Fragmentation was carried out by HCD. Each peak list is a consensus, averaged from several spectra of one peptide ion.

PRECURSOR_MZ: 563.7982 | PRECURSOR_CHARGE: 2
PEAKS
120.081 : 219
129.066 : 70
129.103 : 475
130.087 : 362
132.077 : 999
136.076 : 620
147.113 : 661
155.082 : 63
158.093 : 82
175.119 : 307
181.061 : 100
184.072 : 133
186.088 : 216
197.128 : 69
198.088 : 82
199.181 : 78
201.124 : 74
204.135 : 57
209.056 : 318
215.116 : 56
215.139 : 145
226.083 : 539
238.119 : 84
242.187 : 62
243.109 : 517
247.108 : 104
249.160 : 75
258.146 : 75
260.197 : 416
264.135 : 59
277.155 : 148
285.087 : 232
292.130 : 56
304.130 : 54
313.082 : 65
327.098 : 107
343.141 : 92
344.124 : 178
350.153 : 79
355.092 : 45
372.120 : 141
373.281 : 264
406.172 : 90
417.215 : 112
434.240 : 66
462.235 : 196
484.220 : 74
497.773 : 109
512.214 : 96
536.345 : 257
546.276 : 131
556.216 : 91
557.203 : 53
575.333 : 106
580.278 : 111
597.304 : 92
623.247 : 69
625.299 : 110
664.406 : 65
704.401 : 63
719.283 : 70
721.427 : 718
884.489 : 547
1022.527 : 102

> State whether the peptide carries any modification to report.
Negative.

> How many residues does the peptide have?
9 residues long.

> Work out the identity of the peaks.
y1 (147.113); y2 (260.197); y3 (373.281); y4 (536.345); y5 (664.406); y6 (721.427); y7 (884.489); b2 (243.109); b3 (406.172); y1-H2O (129.103); y1-NH3 (130.087); y2-H2O (242.187); y6-NH3 (704.401); b2-NH3 (226.083); a2 (215.116); int(GQ-CO) (158.093); int(GQ) (186.088); int(YL-CO) (249.160); int(QY-CO) (264.135); int(YL) (277.155); int(QY) (292.130); int(GQYL) (462.235); int(YGQY) (512.214); immonium Y (136.076)

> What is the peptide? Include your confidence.
NQYGQYLLK
Assignment confidence: 99%